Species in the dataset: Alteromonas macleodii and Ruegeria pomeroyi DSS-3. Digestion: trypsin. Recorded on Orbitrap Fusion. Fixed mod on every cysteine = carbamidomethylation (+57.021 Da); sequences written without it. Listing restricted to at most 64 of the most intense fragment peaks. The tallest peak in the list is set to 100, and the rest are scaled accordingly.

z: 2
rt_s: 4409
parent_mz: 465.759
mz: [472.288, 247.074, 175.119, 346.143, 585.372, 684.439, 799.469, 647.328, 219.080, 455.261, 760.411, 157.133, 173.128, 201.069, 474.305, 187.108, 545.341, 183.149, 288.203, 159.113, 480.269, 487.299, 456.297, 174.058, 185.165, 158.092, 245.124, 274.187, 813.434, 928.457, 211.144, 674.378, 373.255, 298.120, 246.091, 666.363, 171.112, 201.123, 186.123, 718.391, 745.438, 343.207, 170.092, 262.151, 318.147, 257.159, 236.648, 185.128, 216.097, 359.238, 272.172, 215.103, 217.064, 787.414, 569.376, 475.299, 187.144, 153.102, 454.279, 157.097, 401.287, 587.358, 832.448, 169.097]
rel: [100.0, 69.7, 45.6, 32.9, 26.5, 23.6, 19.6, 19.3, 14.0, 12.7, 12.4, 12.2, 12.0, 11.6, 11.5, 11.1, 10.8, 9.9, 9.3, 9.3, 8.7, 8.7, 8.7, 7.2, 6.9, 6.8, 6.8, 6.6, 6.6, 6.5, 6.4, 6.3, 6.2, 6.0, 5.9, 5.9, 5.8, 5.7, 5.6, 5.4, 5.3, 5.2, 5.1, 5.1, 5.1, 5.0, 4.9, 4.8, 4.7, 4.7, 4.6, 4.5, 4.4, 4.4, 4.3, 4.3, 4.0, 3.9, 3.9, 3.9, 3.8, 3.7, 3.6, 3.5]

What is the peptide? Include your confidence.
MDVIPISR
Certainty: high

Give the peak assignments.
158.092: y1-NH3; 173.128: internal-IS-CO; 175.119: y1; 183.149: internal-IP-CO; 187.108: internal-DV-CO; 201.123: internal-IS; 211.144: internal-IP; 215.103: internal-DV; 219.080: a2; 236.648: y4++; 245.124: y2-NH3; 247.074: b2; 262.151: y2; 318.147: a3; 346.143: b3; 454.279: y4-H2O; 455.261: y4-NH3; 472.288: y4; 585.372: y5; 684.439: y6; 799.469: y7
Probable second peptide in the scan: NMSPMSAEATVVR/3 at m/z 464.89, with 246.091: b2; 274.187: y2; 373.255: y3; 474.305: y4; 545.341: y5; 832.448: y8